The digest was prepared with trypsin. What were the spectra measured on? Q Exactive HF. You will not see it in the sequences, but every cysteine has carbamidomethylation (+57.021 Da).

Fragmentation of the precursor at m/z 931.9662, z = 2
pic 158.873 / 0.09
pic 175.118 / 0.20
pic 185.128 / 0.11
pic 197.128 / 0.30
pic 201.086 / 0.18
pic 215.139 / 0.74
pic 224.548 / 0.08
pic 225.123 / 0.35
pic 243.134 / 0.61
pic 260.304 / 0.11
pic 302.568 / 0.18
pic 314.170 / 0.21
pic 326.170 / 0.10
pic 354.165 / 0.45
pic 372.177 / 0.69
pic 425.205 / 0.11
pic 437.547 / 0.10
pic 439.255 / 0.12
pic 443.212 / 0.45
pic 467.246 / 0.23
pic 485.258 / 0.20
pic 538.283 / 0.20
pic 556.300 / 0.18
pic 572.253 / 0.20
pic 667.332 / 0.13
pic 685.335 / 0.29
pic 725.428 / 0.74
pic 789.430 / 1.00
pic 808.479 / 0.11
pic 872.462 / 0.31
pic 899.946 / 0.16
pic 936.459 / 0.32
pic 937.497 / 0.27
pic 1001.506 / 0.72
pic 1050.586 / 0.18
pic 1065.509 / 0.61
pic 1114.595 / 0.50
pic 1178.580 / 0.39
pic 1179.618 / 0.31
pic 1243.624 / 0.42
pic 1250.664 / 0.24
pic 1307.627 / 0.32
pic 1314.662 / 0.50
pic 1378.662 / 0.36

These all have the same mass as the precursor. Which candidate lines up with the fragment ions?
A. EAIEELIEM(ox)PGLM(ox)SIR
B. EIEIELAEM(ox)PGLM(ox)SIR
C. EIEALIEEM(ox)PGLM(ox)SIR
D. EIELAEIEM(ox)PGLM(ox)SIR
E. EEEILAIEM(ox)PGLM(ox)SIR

Answer: D
Matched b and y ions per candidate: 10 for A, 8 for B, 9 for C, 12 for D and 6 for E.

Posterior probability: 99%
Peak assignments: 175.118 [y1]; 185.128 [internal LA]; 201.086 [internal AE]; 215.139 [a2]; 225.123 [b2-H2O]; 243.134 [b2]; 314.170 [internal ELA]; 354.165 [b3-H2O]; 372.177 [b3]; 443.212 [internal ELAE]; 467.246 [b4-H2O]; 485.258 [b4]; 538.283 [b5-H2O]; 556.300 [b5]; 667.332 [b6-H2O]; 685.335 [b6]; 725.428 [y7-CH4SO]; 789.430 [y7]; 872.462 [y8-CH4SO]; 936.459 [y8]; 1001.506 [y9-CH4SO]; 1065.509 [y9]; 1178.580 [y10]; 1243.624 [y11-CH4SO]; 1307.627 [y11]; 1314.662 [y12-CH4SO]; 1378.662 [y12]